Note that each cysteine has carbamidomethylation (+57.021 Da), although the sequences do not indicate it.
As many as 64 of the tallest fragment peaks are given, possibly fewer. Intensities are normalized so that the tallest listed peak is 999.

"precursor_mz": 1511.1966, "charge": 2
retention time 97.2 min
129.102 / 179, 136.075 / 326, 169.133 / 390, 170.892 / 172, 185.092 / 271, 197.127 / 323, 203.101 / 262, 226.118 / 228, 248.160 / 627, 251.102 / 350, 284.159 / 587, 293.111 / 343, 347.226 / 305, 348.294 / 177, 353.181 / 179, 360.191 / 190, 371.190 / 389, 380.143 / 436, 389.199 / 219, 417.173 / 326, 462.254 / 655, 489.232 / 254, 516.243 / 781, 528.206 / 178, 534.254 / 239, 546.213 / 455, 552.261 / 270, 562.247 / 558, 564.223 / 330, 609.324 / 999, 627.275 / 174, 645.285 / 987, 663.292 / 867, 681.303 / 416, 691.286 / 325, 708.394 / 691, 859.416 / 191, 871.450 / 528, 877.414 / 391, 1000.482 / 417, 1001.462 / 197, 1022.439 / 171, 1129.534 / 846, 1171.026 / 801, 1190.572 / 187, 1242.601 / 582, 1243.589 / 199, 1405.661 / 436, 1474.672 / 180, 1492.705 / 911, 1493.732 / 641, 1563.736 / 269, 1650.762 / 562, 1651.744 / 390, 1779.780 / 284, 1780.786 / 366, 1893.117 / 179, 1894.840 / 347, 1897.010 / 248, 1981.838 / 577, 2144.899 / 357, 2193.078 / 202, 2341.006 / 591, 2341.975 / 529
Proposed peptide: TTVSYEPVYSDESASYIEEYVFDVTK 0.99
PTMs: none | Molecular formula: C137H197N27O50 | Theoretical neutral mass: 3020.3703 Da | Mass error: +2.8 ppm | Matched intensity: 71% | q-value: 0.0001 | Protein match: Aconitase/3-isopropylmalate dehydratase large subunit alpha/beta/alpha domain-containing protein (AXG93_1783s1150, A0A176VF13) | Location: 323-348 | Protein's organism: Marchantia polymorpha
Annotated peaks:
  129.102 y1-18
  136.075 immonium Y
  169.133 PV-28 internal
  185.092 b2-18
  197.127 PV internal
  203.101 b2
  248.160 y2
  251.102 SY internal
  284.159 b3-18
  293.111 YE internal
  347.226 y3
  360.191 PVY internal
  371.190 b4-18
  380.143 SYE internal
  389.199 b4
  462.254 y4
  489.232 YEPV internal
  534.254 b5-18
  552.261 b5
  562.247 PVYSD internal
  609.324 y5
  663.292 b6-18
  681.303 b6
  691.286 PVYSDE internal
  708.394 y6
  859.416 b8-18
  871.450 y7
  877.414 b8
  1000.482 y8
  1129.534 y9
  1171.026 y20^2+
  1242.601 y10
  1405.661 y11
  1474.672 y12-18
  1492.705 y12
  1563.736 y13
  1650.762 y14
  1779.780 b16
  1780.786 b16 isotope
  1894.840 y16
  1981.838 y17
  2144.899 y18

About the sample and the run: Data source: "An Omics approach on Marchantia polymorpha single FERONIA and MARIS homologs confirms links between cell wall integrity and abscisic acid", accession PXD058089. Organism(s): Marchantia polymorpha. Experimental condition: run type: fraction series; material: thallus with rhizoids; pooled conditions: Tak-1, Tak-2, Mpfer-1, Mpmri-1; extract: strong cation exchange fractionation; fraction: SCX fraction 7. The digestion used trypsin. Instrument used: Q Exactive Plus. Fragmentation used: HCD.